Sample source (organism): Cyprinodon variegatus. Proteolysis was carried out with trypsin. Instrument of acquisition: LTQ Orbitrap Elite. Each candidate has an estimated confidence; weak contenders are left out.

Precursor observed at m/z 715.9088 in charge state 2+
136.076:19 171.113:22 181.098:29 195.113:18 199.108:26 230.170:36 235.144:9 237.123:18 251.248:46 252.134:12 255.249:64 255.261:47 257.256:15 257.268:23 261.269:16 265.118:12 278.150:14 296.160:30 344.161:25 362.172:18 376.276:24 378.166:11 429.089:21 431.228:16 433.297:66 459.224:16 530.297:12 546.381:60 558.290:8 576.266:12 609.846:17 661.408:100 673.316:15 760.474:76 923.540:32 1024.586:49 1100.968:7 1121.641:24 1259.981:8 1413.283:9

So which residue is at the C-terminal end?
Lysine, i.e. K.

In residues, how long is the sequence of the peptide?
It contains 11 residues.

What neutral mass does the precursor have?
1429.803 Da, i.e. (m/z − 1.00728) × 2.

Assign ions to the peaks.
{"y1 +K[+229.1629]": 376.276, "y2 +G": 433.297, "y3 +L": 546.381, "y4 +D": 661.408, "y5 +V": 760.474, "y6 +Y": 923.540, "y7 +T": 1024.586, "y8 +P": 1121.641, "y9++ +P": 609.846, "b2-H2O": 195.113, "int(LG)": 171.113, "int(PT-H2O)": 181.098, "int(PT)": 199.108, "int(TY-CO)": 237.123, "int(TY)": 265.118, "int(PPT-H2O)": 278.150, "int(PPT)": 296.160, "int(PTY-H2O)": 344.161, "int(PTY)": 362.172, "int(YVD)": 378.166, "int(PPTY)": 459.224, "int(PPTYV)": 558.290, "int(PTYVD)": 576.266, "int(PPTYVD)": 673.316, "imm. Y": 136.076, "intact tag": 230.170}

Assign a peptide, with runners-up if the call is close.
1. [+42.0106]-AVPPTYVDLGK[+229.1629] (prob. 99%)

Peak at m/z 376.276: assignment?
You are looking at y1 at m/z 376.276, which corresponds to the last residue (K), charge 1+.